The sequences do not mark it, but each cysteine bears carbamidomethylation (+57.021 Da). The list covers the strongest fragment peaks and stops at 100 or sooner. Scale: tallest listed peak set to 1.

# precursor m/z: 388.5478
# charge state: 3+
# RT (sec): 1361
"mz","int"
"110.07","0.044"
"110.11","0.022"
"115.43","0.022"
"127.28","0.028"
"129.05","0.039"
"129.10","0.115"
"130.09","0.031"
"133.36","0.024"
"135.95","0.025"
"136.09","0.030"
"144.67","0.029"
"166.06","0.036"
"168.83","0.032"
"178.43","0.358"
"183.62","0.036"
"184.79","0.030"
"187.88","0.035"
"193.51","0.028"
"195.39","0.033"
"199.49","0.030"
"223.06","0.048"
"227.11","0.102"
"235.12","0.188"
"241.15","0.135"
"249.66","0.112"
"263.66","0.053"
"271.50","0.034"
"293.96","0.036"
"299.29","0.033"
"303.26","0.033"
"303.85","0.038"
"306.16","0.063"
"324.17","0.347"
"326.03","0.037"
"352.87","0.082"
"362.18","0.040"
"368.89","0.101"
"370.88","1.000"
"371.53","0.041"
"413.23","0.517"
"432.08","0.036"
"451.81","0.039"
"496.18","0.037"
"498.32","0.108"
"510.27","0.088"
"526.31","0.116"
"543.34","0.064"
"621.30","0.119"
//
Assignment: ARANLQSVPHA, 0.99
PTMs: none; Chemical formula: C49H82N18O15; Precursor error: +0.7 ppm; Intensity explained: 33%; Bonds covered: 5 of 10; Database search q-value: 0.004; Protein match: Apolipoprotein L1 (APOL1, O14791); Protein's organism: Homo sapiens; Order taken from the database: A1-N4, S7-V8, H10-A11
Identified fragments: 227.11 -> y2; 324.17 -> y3; 510.27 -> y5; 413.23 -> b4; 526.31 -> b5; 263.66 -> b5 2+; 306.16 -> y3-H2O; 621.30 -> y6-NH3; 498.32 -> a5; 110.07 -> imm(H)

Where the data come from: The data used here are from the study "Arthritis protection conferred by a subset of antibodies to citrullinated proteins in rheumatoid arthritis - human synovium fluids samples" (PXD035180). Origin (species): Homo sapiens. Synovial fluid from rheumatoid arthritis patients was subjected to immunoprecipitation with monoclonal anti-citrullinated protein antibodies (E4, L2, and the non-citrulline-binding mutant E4m) to identify captured proteins. The sample: material: synovial fluid, immunoprecipitated; clinical group: rheumatoid arthritis. Cleaved with trypsin. The spectra come from Orbitrap Fusion Lumos, and fragmentation was by HCD.